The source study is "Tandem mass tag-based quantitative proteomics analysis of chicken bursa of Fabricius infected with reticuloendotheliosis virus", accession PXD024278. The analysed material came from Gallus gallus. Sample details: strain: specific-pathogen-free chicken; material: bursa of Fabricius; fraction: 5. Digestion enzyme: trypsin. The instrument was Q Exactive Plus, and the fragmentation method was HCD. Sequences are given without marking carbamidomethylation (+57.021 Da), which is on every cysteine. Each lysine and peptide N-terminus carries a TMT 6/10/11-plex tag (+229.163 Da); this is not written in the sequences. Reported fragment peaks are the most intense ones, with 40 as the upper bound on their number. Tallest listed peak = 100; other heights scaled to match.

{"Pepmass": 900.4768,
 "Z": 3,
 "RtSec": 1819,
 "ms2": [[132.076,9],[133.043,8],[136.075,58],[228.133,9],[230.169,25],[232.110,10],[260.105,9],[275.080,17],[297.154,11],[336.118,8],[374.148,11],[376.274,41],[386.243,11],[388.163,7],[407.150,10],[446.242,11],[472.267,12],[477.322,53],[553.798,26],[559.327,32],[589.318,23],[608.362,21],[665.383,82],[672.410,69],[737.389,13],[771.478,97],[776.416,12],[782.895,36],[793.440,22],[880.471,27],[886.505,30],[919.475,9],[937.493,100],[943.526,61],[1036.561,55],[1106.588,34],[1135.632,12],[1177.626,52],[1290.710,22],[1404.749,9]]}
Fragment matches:
376.274 → y1
477.322 → y2
608.362 → y3
665.383 → y4
793.440 → y5
880.471 → y6
937.493 → y7
1036.561 → y8
1135.632 → y9
446.242 → b2
559.327 → b3
672.410 → b4
771.478 → b5
886.505 → b6
943.526 → b7
1106.588 → b8
1177.626 → b9
1290.710 → b10
1404.749 → b11
776.416 → y5-NH3
919.475 → y7-H2O
228.133 → LN internal
232.110 → CV-CO internal
260.105 → CV internal
275.080 → NC internal
336.118 → N(deam)GY internal
374.148 → NCV internal
388.163 → LNC internal
133.043 → imm. C(cam)
136.075 → imm. Y
230.169 → intact tag
Peptide: ESILVN(deam)GYALNCVVGSQGMTK (0.99)
Formula: C111[13C]8H197N27[15N]2O37S2; Precursor error: +0.4 ppm; Explained intensity: 87%; Backbone bonds with an ion: 19 of 20; From protein: T-complex protein 1 subunit alpha (TCP1, Q5ZMG9); Observed mass: 2698.409 Da; Order not fixed by the main ion series: E1-S2